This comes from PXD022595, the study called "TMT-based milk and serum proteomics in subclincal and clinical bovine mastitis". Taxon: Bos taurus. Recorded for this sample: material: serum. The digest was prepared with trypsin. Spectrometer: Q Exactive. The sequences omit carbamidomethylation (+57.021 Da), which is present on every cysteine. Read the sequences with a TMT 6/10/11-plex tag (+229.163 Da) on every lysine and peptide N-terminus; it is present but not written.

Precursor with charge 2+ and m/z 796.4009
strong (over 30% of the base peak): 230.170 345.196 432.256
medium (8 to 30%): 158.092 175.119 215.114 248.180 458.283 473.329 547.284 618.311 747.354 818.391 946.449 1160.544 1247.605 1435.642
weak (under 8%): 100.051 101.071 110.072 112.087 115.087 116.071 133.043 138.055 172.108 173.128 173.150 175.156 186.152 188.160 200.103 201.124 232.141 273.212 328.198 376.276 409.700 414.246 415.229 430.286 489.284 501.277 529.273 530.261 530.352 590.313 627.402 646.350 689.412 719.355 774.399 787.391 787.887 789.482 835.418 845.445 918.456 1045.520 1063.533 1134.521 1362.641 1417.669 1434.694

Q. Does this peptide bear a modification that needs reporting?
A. Yes, modified as follows: deamidation on N8.

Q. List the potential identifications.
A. {"DICEAQVN[+0.9840]SLGR": "99%"}

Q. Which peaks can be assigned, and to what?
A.
mz,ion
175.119,y1
232.141,y2
432.256,y4
547.284,y5
646.350,y6
845.445,y8
1134.521,y10
1247.605,y11
345.196,b1
458.283,b2
618.311,b3
747.354,b4
818.391,b5
946.449,b6
1045.520,b7
1160.544,b8
1417.669,b11
158.092,y1-NH3
215.114,y2-NH3
328.198,y3-NH3
414.246,y4-H2O
415.229,y4-NH3
529.273,y5-H2O
530.261,y5-NH3
430.286,a2
590.313,a3
719.355,a4
918.456,a6
787.391,p-H2O^2
787.887,p-NH3^2
172.108,int. AQ-CO
173.128,int. SL-CO
200.103,int. AQ
201.124,int. SL
101.071,imm Q
112.087,imm R-NH3
133.043,imm C(cam)
230.170,cleaved tag

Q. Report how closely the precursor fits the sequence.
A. The calculated value is m/z 796.4010, and the resulting error is -0.1 ppm.